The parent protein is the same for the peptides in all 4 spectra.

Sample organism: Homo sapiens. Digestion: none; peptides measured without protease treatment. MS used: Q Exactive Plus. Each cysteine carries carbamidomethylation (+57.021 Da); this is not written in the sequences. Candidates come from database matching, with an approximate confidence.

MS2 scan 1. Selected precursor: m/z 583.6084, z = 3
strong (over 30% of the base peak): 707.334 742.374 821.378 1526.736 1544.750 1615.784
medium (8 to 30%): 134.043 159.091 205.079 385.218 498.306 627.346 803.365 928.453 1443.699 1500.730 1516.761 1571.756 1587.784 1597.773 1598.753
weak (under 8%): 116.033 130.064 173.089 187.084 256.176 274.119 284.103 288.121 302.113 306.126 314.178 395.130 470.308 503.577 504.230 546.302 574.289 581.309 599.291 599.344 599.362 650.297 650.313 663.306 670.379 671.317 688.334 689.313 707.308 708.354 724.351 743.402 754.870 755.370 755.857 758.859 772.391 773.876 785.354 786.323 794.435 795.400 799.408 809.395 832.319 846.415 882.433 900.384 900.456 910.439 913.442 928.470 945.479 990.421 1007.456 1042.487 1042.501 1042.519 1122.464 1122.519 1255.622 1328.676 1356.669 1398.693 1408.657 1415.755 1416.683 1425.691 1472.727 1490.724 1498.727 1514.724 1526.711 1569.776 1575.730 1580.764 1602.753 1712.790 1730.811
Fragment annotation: {"y1 +D": 134.043, "y2 +A": 205.079, "y3 +T": 306.126, "y6 +RTS": 650.313, "y7 +G": 707.334, "y8 +N": 821.378, "y9 +W": 1007.456, "y9^2": 504.230, "b2 +RV": 256.176, "b3 +E": 385.218, "b4 +L": 498.306, "b5 +E": 627.346, "b5^2": 314.178, "b6 +D": 742.374, "b7 +W": 928.453, "b8 +N": 1042.501, "b10 +GR": 1255.622, "b11 +T": 1356.669, "b12 +S": 1443.699, "b13 +T": 1544.750, "b14 +A": 1615.784, "y1-H2O": 116.033, "y3-H2O": 288.121, "y7-H2O": 689.313, "y8-H2O": 803.365, "y9-NH3": 990.421, "b7-H2O": 910.439, "b12-H2O": 1425.691, "b13-H2O": 1526.736, "b14-H2O": 1597.773, "b14-NH3": 1598.753, "a4": 470.308, "a7": 900.456, "a11": 1328.676, "a13": 1516.761, "a14": 1587.784, "internal DW-CO": 274.119, "internal DW": 302.113, "imm W": 159.091}
Top hit: RVELEDWNGRTSTAD (0.99)

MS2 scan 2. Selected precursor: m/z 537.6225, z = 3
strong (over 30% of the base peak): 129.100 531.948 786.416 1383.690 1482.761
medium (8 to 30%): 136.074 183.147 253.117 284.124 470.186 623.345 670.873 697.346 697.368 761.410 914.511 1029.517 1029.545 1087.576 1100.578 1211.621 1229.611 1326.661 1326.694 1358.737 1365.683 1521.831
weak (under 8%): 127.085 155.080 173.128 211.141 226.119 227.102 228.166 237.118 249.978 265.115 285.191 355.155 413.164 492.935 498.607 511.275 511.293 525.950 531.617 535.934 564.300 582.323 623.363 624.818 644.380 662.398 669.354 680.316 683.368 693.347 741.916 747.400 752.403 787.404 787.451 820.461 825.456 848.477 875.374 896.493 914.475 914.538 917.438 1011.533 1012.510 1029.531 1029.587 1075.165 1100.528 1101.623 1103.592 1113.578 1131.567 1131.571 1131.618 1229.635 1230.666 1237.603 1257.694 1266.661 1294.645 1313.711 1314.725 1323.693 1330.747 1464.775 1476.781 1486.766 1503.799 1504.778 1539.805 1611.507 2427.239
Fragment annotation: {"y2 +YA": 253.117, "y5 +RLT": 623.345, "y6 +Y": 786.416, "y7 +K": 914.511, "y8 +D": 1029.531, "y9 +A": 1100.578, "y10 +E": 1229.611, "y11 +P": 1326.661, "y12 +G": 1383.690, "y13 +V": 1482.761, "b2 +KV": 228.166, "b3 +G": 285.191, "b5 +PE": 511.293, "b6 +A": 582.323, "b7 +D": 697.346, "b8 +K": 825.456, "b11 +YRL": 1257.694, "b12 +T": 1358.737, "b13 +Y": 1521.831, "b13^2": 761.410, "y7-H2O": 896.493, "y8-H2O": 1011.533, "y8-NH3": 1012.510, "y10-H2O": 1211.621, "y12-H2O": 1365.683, "y13-H2O": 1464.775, "b2-NH3": 211.141, "b7-NH3": 680.316, "b10-NH3^2": 564.300, "b12-H2O^2": 670.873, "b13-H2O": 1503.799, "b13-NH3": 1504.778, "b13-H2O^2": 752.403, "a7": 669.354, "a12": 1330.747, "p-H2O^3": 531.617, "p-NH3^3": 531.948, "internal GP-CO": 127.085, "internal GP": 155.080, "internal PE": 227.102, "internal GPE": 284.124, "internal PEAD": 413.164, "imm Y": 136.074}
Top hit: KVGPEADKYRLTYA (0.99)

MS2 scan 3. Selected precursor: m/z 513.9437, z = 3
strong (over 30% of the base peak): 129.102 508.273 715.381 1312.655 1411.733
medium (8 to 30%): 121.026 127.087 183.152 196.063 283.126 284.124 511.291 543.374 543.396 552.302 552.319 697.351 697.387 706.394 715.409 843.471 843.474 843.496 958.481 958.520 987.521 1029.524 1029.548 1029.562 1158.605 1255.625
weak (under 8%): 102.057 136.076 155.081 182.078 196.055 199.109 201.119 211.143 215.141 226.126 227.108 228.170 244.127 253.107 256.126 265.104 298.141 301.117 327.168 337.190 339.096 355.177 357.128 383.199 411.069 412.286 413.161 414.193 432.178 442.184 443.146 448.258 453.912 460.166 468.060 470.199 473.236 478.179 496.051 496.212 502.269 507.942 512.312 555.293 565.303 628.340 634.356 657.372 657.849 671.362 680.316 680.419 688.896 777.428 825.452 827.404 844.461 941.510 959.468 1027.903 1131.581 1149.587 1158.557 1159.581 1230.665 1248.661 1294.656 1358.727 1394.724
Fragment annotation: {"y1 +Y": 182.078, "y2 +T": 283.126, "y4 +RL": 552.319, "y5 +Y": 715.381, "y6 +K": 843.471, "y7 +D": 958.481, "y8 +A": 1029.524, "y9 +E": 1158.557, "y10 +P": 1255.625, "y11 +G": 1312.655, "y12 +V": 1411.733, "b2 +KV": 228.170, "b5 +GPE": 511.291, "b7 +AD": 697.351, "b8 +K": 825.452, "b12": 1358.727, "y11-H2O": 1294.656, "b2-NH3": 211.143, "b6-NH3": 565.303, "b7-NH3": 680.316, "b12-NH3^2": 671.362, "p-H2O^3": 507.942, "p-NH3^3": 508.273, "internal GP-CO": 127.087, "internal GP": 155.081, "internal LT": 215.141, "internal DK": 244.127, "internal GPE": 284.124, "internal PEA": 298.141, "imm Y": 136.076}
Top hit: KVGPEADKYRLTY (0.99)

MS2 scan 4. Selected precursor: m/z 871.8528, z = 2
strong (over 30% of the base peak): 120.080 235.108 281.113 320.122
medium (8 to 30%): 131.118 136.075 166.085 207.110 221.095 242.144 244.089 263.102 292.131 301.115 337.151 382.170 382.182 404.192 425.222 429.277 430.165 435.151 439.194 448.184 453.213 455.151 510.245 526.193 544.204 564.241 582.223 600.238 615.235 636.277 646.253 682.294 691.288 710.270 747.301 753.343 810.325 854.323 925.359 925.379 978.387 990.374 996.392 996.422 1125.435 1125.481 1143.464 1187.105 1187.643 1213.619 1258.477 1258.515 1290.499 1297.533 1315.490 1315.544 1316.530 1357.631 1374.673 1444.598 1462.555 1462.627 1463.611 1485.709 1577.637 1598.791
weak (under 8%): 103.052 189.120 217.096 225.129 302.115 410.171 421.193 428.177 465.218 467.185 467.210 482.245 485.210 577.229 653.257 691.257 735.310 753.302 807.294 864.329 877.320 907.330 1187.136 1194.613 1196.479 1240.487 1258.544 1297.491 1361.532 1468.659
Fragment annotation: {"y1 +F": 166.085, "y2 +D": 281.113, "y3 +F": 428.177, "y4 +G": 485.210, "y5 +D": 600.238, "y6 +F": 747.301, "y9 +GDA": 990.374, "y13": 1290.499, "y14 +A": 1361.532, "b2 +AY": 235.108, "b3 +F": 382.170, "b4 +A": 453.213, "b7 +GGD": 682.294, "b10 +AGD": 925.359, "b11 +A": 996.392, "b12 +F": 1143.464, "b13 +D": 1258.515, "b14 +G": 1315.544, "b16 +FD": 1577.637, "y2-H2O": 263.102, "y3-H2O": 410.171, "y4-H2O": 467.185, "y5-H2O": 582.223, "b2-H2O": 217.096, "b8-H2O": 735.310, "b11-H2O": 978.387, "b12-H2O": 1125.481, "b13-H2O": 1240.487, "b14-H2O": 1297.533, "b15-H2O": 1444.598, "a2": 207.110, "a4": 425.222, "internal AGGD": 301.115, "internal FDG": 320.122, "internal DGFD": 435.151, "imm F": 120.080, "imm Y": 136.075}
Top hit: AYFAGGDAGDAFDGFDF (0.99)

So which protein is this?
Fibrinogen gamma chain (FGG, P02679).

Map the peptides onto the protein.
RVELEDWNGRTSTAD (273-287), KVGPEADKYRLTY (292-304), KVGPEADKYRLTYA (292-305), AYFAGGDAGDAFDGFDF (305-321).

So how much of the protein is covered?
covered=45; length=453 residues; coverage=10%